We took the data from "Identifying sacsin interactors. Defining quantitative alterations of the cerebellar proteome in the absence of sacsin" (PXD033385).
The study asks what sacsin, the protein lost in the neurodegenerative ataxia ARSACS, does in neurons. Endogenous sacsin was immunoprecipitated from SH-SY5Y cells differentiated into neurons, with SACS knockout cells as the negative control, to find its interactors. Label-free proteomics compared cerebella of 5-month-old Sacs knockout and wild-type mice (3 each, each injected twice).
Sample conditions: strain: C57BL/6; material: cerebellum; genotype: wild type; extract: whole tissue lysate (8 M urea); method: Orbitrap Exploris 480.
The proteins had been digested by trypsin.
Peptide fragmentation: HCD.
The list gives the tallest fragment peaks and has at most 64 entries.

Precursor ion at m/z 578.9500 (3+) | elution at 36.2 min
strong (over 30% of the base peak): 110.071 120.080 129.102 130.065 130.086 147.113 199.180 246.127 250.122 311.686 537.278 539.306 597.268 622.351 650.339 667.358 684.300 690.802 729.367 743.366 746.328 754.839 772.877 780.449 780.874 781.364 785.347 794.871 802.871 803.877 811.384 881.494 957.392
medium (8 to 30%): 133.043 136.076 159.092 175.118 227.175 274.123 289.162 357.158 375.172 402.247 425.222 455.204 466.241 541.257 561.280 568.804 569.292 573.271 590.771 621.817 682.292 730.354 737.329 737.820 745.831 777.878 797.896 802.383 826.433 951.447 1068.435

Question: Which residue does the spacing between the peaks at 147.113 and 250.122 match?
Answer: A gap of 103.009 fits cysteine (C), residue mass 103.009.

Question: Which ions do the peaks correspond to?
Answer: 147.113 = y1 | 250.122 = y2 | 455.204 = y7^2 | 590.771 = y9^2 | 690.802 = y11^2 | 754.839 = y12^2 | 811.384 = y13^2 | 541.257 = y13^3 | 227.175 = b2 | 826.433 = b7 | 621.817 = b10^2 | 743.366 = b12^2 | 794.871 = b13^2 | 129.102 = y1-H2O | 130.086 = y1-NH3 | 682.292 = y11-NH3^2 | 745.831 = y12-H2O^2 | 746.328 = y12-NH3^2 | 802.383 = y13-H2O^2 | 802.871 = y13-NH3^2 | 199.180 = a2 | 573.271 = precursor-NH3^3 | 159.092 = immonium W

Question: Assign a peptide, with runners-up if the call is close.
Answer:
  LLQAERDRMEGWCK (99%)